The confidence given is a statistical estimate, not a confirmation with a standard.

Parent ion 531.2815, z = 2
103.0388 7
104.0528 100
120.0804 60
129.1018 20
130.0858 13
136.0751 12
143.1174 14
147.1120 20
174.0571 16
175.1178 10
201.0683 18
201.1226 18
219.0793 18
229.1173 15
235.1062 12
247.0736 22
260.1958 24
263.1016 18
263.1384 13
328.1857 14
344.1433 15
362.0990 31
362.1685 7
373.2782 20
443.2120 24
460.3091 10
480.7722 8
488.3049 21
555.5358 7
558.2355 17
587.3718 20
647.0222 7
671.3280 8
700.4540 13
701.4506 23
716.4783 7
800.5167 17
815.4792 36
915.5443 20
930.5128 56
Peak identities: 104.0528 [immonium M], 129.1018 [y1-H2O], 130.0858 [y1-NH3], 147.1120 [y1], 201.1226 [int(DL-CO)], 219.0793 [a2], 229.1173 [int(DL)], 247.0736 [b2], 260.1958 [y2], 328.1857 [int(DLV)], 344.1433 [int(DDL)], 362.0990 [b3], 373.2782 [y3], 443.2120 [int(DDLV)], 488.3049 [y4], 587.3718 [y5], 700.4540 [y6], 815.4792 [y7], 930.5128 [y8]
Rank 1: MDDLVDILK
Probability correct: 0.99
Modified residues: none | Monoisotopic mass: 1060.5474 Da | Intensity explained: 62% | Bonds covered: 8 of 8 | Protein match: T-complex protein 1 subunit gamma (LOC116306122, A0A6P8IY04) | Order taken from the database: none

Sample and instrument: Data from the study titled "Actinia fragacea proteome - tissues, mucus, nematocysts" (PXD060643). The sample originates from Actinia fragacea. Sample conditions: extract: SDT buffer protein extract, trypsin digest. Digestion: trypsin. The spectra were recorded on Q Exactive HF.